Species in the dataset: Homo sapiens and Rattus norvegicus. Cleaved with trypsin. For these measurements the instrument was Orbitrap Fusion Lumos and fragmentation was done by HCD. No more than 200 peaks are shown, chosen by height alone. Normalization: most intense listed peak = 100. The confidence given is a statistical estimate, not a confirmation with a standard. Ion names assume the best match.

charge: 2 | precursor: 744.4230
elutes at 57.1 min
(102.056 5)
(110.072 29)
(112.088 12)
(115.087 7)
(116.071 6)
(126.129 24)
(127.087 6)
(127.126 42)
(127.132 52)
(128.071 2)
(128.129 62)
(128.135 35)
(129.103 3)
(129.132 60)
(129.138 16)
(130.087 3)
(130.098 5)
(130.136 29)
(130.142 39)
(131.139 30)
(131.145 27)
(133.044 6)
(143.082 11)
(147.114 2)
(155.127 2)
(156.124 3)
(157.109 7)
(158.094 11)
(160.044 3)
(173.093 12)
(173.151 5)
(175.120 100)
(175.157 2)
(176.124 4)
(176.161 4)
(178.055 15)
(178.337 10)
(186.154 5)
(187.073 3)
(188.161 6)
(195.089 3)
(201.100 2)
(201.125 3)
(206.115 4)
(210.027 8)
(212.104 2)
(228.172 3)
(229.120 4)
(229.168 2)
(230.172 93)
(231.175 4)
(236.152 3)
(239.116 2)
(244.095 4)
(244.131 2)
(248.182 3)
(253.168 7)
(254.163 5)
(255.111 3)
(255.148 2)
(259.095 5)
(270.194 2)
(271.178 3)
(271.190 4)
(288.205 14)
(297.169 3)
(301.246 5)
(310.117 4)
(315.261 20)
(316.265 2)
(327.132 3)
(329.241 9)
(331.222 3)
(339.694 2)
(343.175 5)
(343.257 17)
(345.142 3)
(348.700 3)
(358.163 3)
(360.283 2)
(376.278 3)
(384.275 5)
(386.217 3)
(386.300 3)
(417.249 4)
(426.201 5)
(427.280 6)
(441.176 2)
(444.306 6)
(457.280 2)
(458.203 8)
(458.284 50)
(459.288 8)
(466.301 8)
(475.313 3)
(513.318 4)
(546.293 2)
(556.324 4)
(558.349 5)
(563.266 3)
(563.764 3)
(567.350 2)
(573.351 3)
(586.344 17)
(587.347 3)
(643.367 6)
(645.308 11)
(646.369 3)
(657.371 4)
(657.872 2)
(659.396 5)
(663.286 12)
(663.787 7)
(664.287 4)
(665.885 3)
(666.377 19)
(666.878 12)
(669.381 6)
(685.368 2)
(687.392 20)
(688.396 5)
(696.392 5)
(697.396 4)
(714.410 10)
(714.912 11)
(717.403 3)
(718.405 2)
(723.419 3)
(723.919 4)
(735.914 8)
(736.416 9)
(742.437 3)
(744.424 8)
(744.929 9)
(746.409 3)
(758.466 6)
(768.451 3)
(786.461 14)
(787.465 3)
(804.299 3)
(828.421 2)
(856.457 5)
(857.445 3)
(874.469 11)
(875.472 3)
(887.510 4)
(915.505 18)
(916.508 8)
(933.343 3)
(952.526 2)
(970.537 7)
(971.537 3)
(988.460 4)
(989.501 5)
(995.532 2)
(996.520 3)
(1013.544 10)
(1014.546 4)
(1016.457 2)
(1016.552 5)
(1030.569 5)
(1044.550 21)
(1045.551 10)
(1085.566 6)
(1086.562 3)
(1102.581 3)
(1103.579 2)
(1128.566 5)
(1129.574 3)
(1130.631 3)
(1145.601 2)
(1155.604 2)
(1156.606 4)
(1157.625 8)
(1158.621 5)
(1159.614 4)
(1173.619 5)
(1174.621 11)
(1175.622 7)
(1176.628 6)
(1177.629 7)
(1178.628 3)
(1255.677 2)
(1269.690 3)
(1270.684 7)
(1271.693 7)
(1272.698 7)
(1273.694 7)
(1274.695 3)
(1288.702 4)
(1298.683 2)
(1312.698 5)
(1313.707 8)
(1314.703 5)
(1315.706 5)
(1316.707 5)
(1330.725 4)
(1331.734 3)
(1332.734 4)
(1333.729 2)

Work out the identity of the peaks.
y1 (175.120); cleaved tag (230.172); tag reporter (128.129); tag reporter (129.132); tag reporter (127.132); b2 (458.284); tag reporter (127.126); tag reporter (130.142); tag reporter (128.135); tag reporter (131.139); tag reporter (130.136); tag reporter (131.145); tag reporter (126.129); b7 (1044.550); b4 (687.392); a1 (315.261); b6 (915.505); b1 (343.257); b3 (586.344); tag reporter (129.138); b5 (786.461); immonium R-17 (112.088); y1-17 (158.094); y8-17 (1013.544); b7 M+1 (1045.551); precursor-17^2+ M+1 (736.416); precursor^2+ M+1 (744.929); precursor^2+ (744.424); b2 M+1 (459.288); precursor-17^2+ (735.914); b6 M+1 (916.508); b8 (1157.625); y1-18 (157.109); a5 (758.466); b4-18 (669.381); y3 (444.306); y3-17 (427.280); b4 M+1 (688.396); a7 (1016.552); a4 (659.396); b8 M+1 (1158.621); y8 (1030.569); immonium E (102.056); y9-17 (1128.566); a3 (558.349); cleaved tag M+1 (231.175); y1 M+1 (176.124); y8-17 M+1 (1014.546); a6 (887.510); y4-17 (556.324); b9^2+ (657.371); b5 M+1 (787.465); b5-18 (768.451); internal-DQT-18 (327.132); b3 M+1 (587.347); internal-VEE (358.163); y2 (331.222); internal-DQT (345.142); y4 (573.351); y9-17 M+1 (1129.574); y5-17 (685.368); y9 (1145.601); a1 M+1 (316.265); b9^2+ M+1 (657.872)

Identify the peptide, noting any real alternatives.
1) (tmt)-IDQTVEELRR (confidence 99%)

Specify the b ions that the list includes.
b1, b2, b3, b4, b5, b6, b7, b8 and b9.

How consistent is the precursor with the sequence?
Calculated m/z 744.4226 implies an error of +0.5 ppm.

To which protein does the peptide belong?
Apolipoprotein A-IV (APOA4, P06727, Homo sapiens), residues 212 to 221.